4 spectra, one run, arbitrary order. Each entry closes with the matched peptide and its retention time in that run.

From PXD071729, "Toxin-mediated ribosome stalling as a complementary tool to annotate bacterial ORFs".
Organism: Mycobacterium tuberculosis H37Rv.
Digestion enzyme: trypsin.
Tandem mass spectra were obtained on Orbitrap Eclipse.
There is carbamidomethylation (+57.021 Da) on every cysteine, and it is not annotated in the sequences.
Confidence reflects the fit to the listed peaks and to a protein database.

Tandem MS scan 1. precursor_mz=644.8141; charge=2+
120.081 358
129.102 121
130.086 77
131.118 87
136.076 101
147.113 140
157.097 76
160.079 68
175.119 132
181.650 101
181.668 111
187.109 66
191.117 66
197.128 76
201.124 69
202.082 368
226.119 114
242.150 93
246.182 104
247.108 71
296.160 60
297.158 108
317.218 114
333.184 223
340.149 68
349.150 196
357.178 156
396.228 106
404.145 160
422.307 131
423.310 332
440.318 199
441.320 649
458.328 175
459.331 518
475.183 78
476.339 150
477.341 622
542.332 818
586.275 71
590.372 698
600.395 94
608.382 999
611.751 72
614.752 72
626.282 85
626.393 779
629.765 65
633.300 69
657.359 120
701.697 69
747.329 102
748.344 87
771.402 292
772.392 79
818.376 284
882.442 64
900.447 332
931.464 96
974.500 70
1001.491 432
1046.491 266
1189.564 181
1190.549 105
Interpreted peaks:
y(1) +K: 147.113
y(2) +V: 246.182
y(3) +A: 317.218
y(5) +PQ: 542.332
y(6) +D: 657.359
y(7) +N: 771.402
y(8) +E: 900.447
y(9) +T: 1001.491
y(11) +GM: 1189.564
b(2) +VG: 157.097
y(1)-NH3: 130.086
y(8)-H2O: 882.442
y(11)-H2O(2+): 586.275
a(2): 129.102
internal PQA: 297.158
internal PQAV: 396.228
What it could be:
  VGMTENDPQAVK - secure, 99%
Likely also present: LQDIANANDGTR, charge 2, m/z 644.32; its peaks: y(1) 175.119, b(2) 242.150, b(3) 357.178, y(6) 633.300, y(8) 818.376, y(9) 931.464, y(10) 1046.491
RT (min): 112.6

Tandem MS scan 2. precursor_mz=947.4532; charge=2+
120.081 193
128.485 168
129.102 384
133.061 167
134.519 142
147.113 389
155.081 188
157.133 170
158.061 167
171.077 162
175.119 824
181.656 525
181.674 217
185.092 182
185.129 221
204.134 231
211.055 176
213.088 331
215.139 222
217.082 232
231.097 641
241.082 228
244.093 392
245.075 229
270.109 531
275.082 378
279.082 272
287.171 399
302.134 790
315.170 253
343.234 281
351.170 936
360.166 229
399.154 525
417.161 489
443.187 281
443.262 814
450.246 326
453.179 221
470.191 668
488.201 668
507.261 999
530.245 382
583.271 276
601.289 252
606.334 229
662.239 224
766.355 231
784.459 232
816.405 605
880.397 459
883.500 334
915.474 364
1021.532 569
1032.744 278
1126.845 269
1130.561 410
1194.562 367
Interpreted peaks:
y(1) +K: 147.113
y(2) +G: 204.134
y(3) +M[Oxidation]: 351.170
y(4) +V: 450.246
y(5) +G: 507.261
y(6) +V: 606.334
y(7) +C: 766.355
y(8) +N: 880.397
y(11) +NTV: 1194.562
b(4): 417.161
b(5) +A: 488.201
b(6) +L: 601.289
y(1)-H2O: 129.102
y(3)-CH4SO: 287.171
y(5)-CH4SO: 443.262
y(8)-CH4SO: 816.405
y(9)-CH4SO: 915.474
y(11)-CH4SO: 1130.561
b(3)-H2O: 270.109
b(4)-H2O: 399.154
b(5)-H2O: 470.191
b(6)-H2O: 583.271
internal TEA: 302.134
What it could be:
  ADTEALVNTVNCVGVM[Oxidation]GK - secure, 99%
RT (min): 119.4

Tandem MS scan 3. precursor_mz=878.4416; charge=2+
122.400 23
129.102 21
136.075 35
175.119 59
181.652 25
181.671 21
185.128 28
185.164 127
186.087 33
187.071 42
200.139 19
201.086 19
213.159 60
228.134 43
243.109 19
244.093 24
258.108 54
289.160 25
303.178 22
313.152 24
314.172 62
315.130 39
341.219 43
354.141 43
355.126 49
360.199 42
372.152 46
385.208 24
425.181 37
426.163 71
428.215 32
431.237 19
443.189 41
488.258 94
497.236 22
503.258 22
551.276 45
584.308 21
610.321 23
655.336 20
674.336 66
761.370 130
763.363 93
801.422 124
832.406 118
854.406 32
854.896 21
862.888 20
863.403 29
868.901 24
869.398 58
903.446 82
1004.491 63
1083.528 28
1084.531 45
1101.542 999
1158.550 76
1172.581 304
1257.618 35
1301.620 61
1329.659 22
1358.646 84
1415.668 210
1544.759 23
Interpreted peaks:
y(1) +R: 175.119
y(2) +N: 289.160
y(3) +A: 360.199
y(4) +A: 431.237
y(5) +G: 488.258
y(6) +W: 674.336
y(7) +S: 761.370
y(8) +A: 832.406
y(9) +A: 903.446
y(10) +T: 1004.491
y(11) +P: 1101.542
y(11)(2+): 551.276
y(12) +A: 1172.581
y(13) +E: 1301.620
y(14) +G: 1358.646
y(15) +G: 1415.668
b(2) +LV: 213.159
b(3) +Q: 341.219
b(6) +GGE: 584.308
b(7) +A: 655.336
y(11)-H2O: 1083.528
y(16)-H2O(2+): 763.363
a(2): 185.164
internal QG: 186.087
internal GE: 187.071
internal VQ-CO: 200.139
internal EA: 201.086
internal VQ: 228.134
internal QGG: 243.109
internal GGE: 244.093
internal GEA: 258.108
internal GGEA: 315.130
internal QGGE: 372.152
internal PTAAS: 428.215
What it could be:
  LVQGGEAPTAASWGAANR - secure, 99%
RT (min): 122.1

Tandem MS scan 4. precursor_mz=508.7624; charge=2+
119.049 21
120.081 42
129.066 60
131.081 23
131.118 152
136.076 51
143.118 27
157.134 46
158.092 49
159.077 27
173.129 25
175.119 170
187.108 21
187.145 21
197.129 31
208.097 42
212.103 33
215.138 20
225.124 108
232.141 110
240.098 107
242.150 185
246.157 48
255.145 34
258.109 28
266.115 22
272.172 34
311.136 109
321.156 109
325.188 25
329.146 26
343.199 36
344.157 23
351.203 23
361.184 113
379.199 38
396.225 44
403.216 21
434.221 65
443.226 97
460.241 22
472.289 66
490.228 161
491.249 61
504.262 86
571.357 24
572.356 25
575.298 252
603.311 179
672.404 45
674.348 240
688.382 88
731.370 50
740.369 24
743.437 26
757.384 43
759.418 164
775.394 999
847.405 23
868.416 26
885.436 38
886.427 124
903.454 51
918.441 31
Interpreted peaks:
y(1) +R: 175.119
y(2) +P: 272.172
y(3) +M: 403.216
y(4) +T: 504.262
y(5) +A: 575.298
y(6) +I: 688.382
y(7) +A: 759.418
b(2) +EQ: 258.109
b(3) +A: 329.146
y(1)-NH3: 158.092
y(2)-NH3: 255.145
b(2)-H2O: 240.098
b(3)-H2O: 311.136
What it could be:
  EQAIATMPR - secure, 99%
Likely also present: LQTALEEGR, charge 2, m/z 508.77; its peaks: y(2) 232.141, b(2) 242.150, b(3) 343.199, y(3) 361.184, y(4) 490.228, y(5) 603.311, y(6) 674.348, y(7) 775.394, y(8) 903.454
RT (min): 123.0